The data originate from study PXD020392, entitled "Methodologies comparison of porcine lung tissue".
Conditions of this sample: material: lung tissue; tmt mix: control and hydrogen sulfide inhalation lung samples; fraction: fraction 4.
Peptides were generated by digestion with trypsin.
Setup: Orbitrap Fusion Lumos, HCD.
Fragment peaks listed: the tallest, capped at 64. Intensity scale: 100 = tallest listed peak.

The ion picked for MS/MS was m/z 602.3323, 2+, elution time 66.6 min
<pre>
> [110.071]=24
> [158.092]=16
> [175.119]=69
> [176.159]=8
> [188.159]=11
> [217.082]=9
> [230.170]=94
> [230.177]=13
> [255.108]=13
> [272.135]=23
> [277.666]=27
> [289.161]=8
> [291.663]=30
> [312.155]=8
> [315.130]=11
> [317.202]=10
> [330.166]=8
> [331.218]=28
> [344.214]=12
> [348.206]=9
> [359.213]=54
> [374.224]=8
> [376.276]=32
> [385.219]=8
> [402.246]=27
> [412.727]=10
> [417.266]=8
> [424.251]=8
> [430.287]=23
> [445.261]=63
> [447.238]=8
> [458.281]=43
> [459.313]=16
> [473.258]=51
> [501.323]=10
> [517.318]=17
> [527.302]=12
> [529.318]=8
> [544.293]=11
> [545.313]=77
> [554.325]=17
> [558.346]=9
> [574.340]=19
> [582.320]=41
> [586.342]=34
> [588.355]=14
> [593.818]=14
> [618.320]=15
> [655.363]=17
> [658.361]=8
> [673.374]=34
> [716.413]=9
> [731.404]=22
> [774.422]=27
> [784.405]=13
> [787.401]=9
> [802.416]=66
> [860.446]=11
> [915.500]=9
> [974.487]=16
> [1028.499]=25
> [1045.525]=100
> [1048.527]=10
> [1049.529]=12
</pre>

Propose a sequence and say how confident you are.
(tmt)-NEISELNR, 99%

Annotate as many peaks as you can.
230.17 is tag ion, 175.12 is y1, 802.42 is b5, 445.26 is a2, 473.26 is b2, 586.34 is b3, 673.37 is b4, 402.25 is y3, 774.42 is a5, 272.14 is y2-NH3, 731.40 is y6, 655.36 is b4-H2O, 158.09 is y1-NH3, 618.32 is y5, 593.82 is prec-NH3++, 784.41 is b5-H2O, 344.21 is b1, 860.45 is y7, 915.50 is b6, 558.35 is a3, 330.17 is int. EIS, 385.22 is y3-NH3, 312.16 is int. EIS-H2O, 289.16 is y2